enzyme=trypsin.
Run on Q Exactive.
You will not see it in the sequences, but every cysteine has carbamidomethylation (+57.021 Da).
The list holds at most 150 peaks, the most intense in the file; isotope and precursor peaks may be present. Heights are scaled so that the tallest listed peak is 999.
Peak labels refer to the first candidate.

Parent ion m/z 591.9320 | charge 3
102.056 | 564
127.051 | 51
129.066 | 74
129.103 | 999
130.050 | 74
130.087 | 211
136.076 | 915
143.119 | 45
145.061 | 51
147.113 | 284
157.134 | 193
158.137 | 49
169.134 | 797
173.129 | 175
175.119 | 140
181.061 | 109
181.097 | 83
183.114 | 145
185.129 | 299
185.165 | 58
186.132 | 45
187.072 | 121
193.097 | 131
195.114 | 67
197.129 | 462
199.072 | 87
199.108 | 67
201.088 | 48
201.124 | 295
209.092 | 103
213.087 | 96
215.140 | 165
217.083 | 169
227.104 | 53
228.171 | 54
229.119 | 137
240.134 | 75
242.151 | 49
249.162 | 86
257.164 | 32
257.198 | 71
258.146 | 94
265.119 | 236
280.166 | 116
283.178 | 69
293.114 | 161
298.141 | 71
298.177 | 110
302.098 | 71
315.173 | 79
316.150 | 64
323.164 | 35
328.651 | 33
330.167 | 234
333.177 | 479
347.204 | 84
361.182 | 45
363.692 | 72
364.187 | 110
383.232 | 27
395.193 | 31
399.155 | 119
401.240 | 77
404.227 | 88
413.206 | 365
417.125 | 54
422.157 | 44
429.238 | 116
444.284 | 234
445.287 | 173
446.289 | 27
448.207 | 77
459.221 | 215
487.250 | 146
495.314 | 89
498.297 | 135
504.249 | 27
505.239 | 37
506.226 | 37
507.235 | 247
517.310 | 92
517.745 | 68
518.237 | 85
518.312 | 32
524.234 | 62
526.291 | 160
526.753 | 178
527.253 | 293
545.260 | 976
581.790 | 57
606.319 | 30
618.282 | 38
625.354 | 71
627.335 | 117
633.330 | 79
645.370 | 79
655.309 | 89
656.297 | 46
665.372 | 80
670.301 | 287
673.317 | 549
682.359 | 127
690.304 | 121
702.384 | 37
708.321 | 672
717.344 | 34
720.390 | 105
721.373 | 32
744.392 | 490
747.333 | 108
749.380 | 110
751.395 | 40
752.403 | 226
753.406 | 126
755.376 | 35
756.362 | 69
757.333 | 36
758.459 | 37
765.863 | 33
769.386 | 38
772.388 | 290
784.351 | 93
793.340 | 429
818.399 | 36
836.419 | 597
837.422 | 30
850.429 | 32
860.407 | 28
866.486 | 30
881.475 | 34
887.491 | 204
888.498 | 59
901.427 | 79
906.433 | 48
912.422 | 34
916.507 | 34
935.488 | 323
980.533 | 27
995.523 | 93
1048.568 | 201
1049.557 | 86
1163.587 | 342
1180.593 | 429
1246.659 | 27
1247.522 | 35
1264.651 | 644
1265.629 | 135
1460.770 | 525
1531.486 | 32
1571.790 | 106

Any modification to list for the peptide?
No reportable modification.

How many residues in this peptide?
Residue count: 15.

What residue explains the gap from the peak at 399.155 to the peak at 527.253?
The peaks are 128.098 apart, matching lysine (K) with residue mass 128.095.

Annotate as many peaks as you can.
ion	m/z
y1+ +R	175.119
y3+ +AT	347.204
y4+ +C	507.235
y5+ +Y	670.301
y7+ +EL	912.422
y10+ +GYD	1247.522
b4+	399.155
b5+ +K	527.253
b7+ +GY	747.333
y7-NH3++	448.207
y12-NH3++	708.321
y13-H2O++	756.362
a1+	102.056
a2+	217.083
Y immonium	136.076

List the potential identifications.
EDPGKGYDELYCATR
Certainty: 0.99
Other possibilities: nothing close

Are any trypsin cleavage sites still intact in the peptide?
1 missed, following K5.